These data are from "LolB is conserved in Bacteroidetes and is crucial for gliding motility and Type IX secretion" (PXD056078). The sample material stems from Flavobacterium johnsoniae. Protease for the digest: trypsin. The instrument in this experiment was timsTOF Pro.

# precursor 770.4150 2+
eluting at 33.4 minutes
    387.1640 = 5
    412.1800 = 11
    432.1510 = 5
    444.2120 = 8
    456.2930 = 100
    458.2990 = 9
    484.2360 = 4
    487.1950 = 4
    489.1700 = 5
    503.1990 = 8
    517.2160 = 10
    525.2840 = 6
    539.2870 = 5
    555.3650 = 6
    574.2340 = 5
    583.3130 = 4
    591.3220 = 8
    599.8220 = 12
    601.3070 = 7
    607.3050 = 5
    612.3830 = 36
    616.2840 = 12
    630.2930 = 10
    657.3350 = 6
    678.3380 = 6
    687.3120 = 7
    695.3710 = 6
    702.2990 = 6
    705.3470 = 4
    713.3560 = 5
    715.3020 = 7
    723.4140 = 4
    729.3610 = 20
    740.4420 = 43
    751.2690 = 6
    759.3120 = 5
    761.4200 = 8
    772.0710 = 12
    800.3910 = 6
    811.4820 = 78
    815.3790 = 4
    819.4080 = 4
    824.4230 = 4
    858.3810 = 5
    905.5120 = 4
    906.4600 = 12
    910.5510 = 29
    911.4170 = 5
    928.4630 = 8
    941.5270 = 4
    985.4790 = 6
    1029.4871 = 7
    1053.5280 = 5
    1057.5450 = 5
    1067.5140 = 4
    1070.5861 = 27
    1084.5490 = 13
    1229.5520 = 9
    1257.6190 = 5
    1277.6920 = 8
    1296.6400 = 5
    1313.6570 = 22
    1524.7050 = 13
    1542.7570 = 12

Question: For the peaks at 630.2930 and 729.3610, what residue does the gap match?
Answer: Taking the difference yields 99.0680, in agreement with valine (V), residue mass 99.0684.

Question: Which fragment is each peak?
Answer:
y4 456.2930
y5 +V 555.3650
y6 +G 612.3830
y7 +Q 740.4420
y8 +A 811.4820
y9 +V 910.5510
y10 +C(+57.02) 1070.5861
y11++ +Q 599.8220
y12 +D 1313.6570
y12++ 657.3350
b5 630.2930
b6 +V 729.3610
b7 +A 800.3910
b8 +Q 928.4630
b9 +G 985.4790
b10 +V 1084.5490
y7-NH3 723.4140
y12-NH3 1296.6400
b10-NH3 1067.5140
precursor-H2O++ 761.4200

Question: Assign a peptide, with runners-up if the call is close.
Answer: IIDQC(+57.02)VAQGVPLAR [near certain]

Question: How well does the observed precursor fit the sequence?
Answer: The theoretical value, m/z 770.4192, yields a relative error of -5.5 ppm.